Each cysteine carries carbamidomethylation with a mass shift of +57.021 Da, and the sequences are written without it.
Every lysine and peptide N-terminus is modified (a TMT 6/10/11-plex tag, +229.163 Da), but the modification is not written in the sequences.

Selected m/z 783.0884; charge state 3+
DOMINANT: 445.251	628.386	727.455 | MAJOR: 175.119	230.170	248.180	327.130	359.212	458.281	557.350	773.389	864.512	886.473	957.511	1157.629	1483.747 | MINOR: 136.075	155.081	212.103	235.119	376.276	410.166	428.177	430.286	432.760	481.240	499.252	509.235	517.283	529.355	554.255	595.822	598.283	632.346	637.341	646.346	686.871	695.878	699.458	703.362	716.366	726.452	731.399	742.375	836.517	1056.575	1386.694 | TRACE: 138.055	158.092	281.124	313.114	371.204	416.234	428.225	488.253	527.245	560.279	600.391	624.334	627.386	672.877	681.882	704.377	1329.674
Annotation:
175.119: y1+
445.251: y4+
560.279: y5+
716.366: y7+
773.389: y8+
886.473: y9+
957.511: y10+
1056.575: y11+
1157.629: y12+
1329.674: y14+
1386.694: y15+
1483.747: y16+
742.375: y16++
359.212: b1+
458.281: b2+
557.350: b3+
628.386: b4+
727.455: b5+
864.512: b6+
432.760: b6++
595.822: b10++
646.346: b11++
695.878: b12++
731.399: b13++
158.092: y1-NH3+
371.204: y3-NH3+
428.225: y4-NH3+
637.341: b11-H2O++
686.871: b12-H2O++
430.286: a2+
529.355: a3+
600.391: a4+
699.458: a5+
836.517: a6+
155.081: int PG
212.103: int PGG
235.119: int HP
327.130: int PGGD
428.177: int PGGDT
527.245: int PGGDTV
230.170: cleaved tag
Assignment: EVVAVHPGGDTVAIGGVDGNVR
Probability correct: 99%
Modified residues: only the fixed ones | Molecular formula: C98[13C]4H168N29[15N]O33 | Theoretical neutral mass: 2346.2495 Da | Precursor error: -2.6 ppm | Intensity explained: 86% | Backbone bonds with an ion: 17 of 21 | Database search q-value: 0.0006 | Source protein: WD repeat-containing protein 1 (WDR1, O75083) | Location: 449-470 | Organism: Homo sapiens | Measured neutral mass: 2346.243 Da | Termini: one end was not made by the enzyme | Order not shown by the fragments: G9-D10, G16-V17, G19-V21

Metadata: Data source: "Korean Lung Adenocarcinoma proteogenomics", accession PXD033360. Species of origin: Homo sapiens. Digest: trypsin. MS2 spectra: HCD, acquired on Q Exactive.